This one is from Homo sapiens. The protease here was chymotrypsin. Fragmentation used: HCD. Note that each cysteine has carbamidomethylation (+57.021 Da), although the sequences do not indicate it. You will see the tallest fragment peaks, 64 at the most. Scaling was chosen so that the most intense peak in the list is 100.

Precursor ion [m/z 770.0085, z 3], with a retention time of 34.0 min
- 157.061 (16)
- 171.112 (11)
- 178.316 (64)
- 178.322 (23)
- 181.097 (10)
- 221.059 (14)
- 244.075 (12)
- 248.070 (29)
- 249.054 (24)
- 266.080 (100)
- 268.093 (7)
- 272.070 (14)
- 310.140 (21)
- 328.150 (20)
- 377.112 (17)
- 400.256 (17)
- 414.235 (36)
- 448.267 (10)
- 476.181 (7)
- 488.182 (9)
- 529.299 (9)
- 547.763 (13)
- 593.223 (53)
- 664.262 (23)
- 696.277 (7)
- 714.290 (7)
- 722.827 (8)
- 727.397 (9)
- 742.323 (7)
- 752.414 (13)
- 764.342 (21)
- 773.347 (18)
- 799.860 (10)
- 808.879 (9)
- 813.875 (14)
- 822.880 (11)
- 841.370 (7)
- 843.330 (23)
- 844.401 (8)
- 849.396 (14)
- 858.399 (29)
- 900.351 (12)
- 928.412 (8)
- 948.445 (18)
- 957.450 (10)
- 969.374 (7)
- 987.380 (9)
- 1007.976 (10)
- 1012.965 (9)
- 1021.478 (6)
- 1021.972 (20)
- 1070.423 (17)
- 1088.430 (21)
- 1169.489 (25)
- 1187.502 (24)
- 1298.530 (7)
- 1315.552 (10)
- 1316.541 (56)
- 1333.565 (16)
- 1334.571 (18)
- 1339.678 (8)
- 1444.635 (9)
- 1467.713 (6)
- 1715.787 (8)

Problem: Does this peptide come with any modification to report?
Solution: Yes. What should be reported: deamidation on Q3.

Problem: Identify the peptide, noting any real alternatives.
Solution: SCQ(deam)VTHEGSTVEKTVAPTECS 90%

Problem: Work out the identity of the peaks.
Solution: internal VA at 171.112, b2 at 248.070, y2 at 266.080, internal PTE-H2O at 310.140, internal PTE at 328.150, b3 at 377.112, internal KTVA at 400.256, b4 at 476.181, internal PTEC at 488.182, y5 at 593.223, y6 at 664.262, b6-H2O at 696.277, b6 at 714.290, b13^2 at 722.827, b14^2 at 773.347, b15-H2O^2 at 813.875, b15^2 at 822.880, b7 at 843.330, b16-H2O^2 at 849.396, b16^2 at 858.399, b8 at 900.351, b18-H2O^2 at 948.445, b18^2 at 957.450, b9-H2O at 969.374, b9 at 987.380, b19-H2O^2 at 1012.965, b19^2 at 1021.972, b10-H2O at 1070.423, b10 at 1088.430, b11-H2O at 1169.489, b11 at 1187.502, b12-H2O at 1298.530, b12 at 1316.541, b13 at 1444.635, b16 at 1715.787

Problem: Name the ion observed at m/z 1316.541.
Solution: The m/z 1316.541 peak is b12, meaning the first 12 residues (SCQVTHEGSTVE), charge 1+.

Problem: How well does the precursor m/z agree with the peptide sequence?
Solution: Taking 770.0071 as the calculated m/z, the error equals +1.8 ppm.

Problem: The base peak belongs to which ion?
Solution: It is y2 at m/z 266.080: the last 2 residues (CS), charge 1+.